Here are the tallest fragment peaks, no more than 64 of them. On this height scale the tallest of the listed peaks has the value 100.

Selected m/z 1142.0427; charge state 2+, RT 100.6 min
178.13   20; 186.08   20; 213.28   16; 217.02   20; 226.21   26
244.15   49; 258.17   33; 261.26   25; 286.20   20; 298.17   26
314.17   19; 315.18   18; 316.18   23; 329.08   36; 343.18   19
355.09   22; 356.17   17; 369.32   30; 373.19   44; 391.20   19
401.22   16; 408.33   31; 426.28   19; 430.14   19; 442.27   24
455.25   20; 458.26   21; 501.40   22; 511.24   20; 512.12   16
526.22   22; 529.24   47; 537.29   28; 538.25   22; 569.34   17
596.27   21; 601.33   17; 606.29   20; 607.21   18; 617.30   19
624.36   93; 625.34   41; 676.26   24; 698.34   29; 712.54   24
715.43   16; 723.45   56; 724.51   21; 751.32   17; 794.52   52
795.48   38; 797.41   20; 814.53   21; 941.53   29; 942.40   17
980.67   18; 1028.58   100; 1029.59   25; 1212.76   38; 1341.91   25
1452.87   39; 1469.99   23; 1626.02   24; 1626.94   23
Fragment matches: y2 261.26 | y3 408.33 | y4 537.29 | y5 624.36 | y6 723.45 | y7 794.52 | y8 941.53 | y9 1028.58 | y11 1212.76 | y15 1626.02 | b3 286.20 | b5 529.24 | b7 715.43 | b8 814.53 | y3-NH3 391.20 | b5-H2O 511.24 | b7-NH3 698.34 | b8-NH3 797.41 | a3 258.17 | a5 501.40 | y5 13C 625.34 | y6 13C 724.51 | y9 13C 1029.59 | y15 13C 1626.94
First choice: ADVNEEGVQEALSFAVSEFNK 0.99
Mods: none
Elemental formula: C99H151N25O37
Monoisotopic mass: 2282.0703 Da
Error: +0.3 ppm
Matched intensity: 48%
Backbone bonds with an ion: 14 of 20
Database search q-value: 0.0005
Peptide ends: one end was not made by the enzyme

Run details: Digestion was done with trypsin. Ion dissociation was performed by HCD. Expect fragment mass errors of up to 0.5 m/z.